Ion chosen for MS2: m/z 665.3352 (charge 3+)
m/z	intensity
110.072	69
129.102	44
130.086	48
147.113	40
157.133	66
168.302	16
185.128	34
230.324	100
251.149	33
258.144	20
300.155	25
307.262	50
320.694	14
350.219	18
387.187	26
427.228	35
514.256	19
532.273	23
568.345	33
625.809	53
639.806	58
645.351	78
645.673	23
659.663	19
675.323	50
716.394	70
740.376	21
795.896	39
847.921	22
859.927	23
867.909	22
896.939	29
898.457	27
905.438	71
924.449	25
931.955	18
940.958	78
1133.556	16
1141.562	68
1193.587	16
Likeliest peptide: LADELRAEQDHALQQEK
P(correct): 0.99
Alternatives: none close
Chemical formula: C83H136N26O31 | Bond coverage: 11 of 16 | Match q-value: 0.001 | Observed mass: 1992.984 Da | Order not fixed by the main ion series: E4-E8, Q9-D10
Peak identities: y1+ = 147.113, y4+ = 532.273, y5+ = 645.351, y6+ = 716.394, y7++ = 427.228, y14++ = 847.921, y15++ = 905.438, y16++ = 940.958, b2+ = 185.128, b3+ = 300.155, b8+ = 898.457, b11++ = 639.806, b12++ = 675.323, b14++ = 795.896, b15++ = 859.927, b16++ = 924.449, y1-H2O+ = 129.102, y1-NH3+ = 130.086, y2-H2O+ = 258.144, y3-NH3+ = 387.187, y4-H2O+ = 514.256, y16-H2O++ = 931.955, a2+ = 157.133, precursor-NH3+++ = 659.663, H immonium = 110.072

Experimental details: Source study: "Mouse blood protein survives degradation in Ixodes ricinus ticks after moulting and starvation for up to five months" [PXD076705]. Sample species: Ixodes ricinus. Cleaved with trypsin. Instrument: Q Exactive HF (fragmentation by HCD).